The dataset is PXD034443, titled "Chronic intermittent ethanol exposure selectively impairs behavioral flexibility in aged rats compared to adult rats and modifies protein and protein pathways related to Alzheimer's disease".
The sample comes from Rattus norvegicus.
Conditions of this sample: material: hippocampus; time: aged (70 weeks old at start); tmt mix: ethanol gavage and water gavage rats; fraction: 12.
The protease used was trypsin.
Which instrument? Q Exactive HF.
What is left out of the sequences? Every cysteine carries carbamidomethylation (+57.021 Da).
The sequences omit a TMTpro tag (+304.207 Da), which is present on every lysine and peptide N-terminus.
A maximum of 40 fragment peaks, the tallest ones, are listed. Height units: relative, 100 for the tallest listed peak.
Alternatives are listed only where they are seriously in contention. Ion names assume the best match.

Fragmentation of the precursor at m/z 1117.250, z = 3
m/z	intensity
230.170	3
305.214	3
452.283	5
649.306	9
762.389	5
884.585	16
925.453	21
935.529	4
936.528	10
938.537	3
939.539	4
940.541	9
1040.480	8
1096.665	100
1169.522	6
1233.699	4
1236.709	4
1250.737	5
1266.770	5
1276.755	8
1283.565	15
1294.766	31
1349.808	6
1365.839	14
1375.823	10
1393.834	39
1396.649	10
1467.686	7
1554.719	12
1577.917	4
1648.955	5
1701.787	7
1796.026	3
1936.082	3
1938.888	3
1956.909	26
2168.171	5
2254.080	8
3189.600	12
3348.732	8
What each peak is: 649.306 [y_6], 762.389 [y_7 +I], 925.453 [y_8 +Y], 1040.480 [y_9 +D], 1169.522 [y_10 +E], 1283.565 [y_11 +N], 1396.649 [y_12 +L], 1467.686 [y_13 +A], 1554.719 [y_14 +S], 1701.787 [y_15 +F], 1956.909 [y_18 +PSA], 2254.080 [y_21 +PTV], 452.283 [b_1 +F], 884.585 [b_2 +K], 1096.665 [b_4 +PD], 1294.766 [b_6 +PT], 1393.834 [b_7 +V], 1577.917 [b_9 +PS], 1648.955 [b_10 +A], 1796.026 [b_11 +F], 1938.888 [y_18-H2O], 1276.755 [b_6-H2O], 1375.823 [b_7-H2O], 1936.082 [b_13-H2O], 1266.770 [a_6], 1365.839 [a_7], 305.214 [whole tag]
Candidate peptides:
#1 FKPDPTVPSAFSALNEDYIGSGWSR (99%)
Explained intensity: 83%
Bond coverage: 16 of 24
Protein's organism: Rattus norvegicus
Stretches of unproven order: P3-D4, P5-T6, P8-S9, G20-R25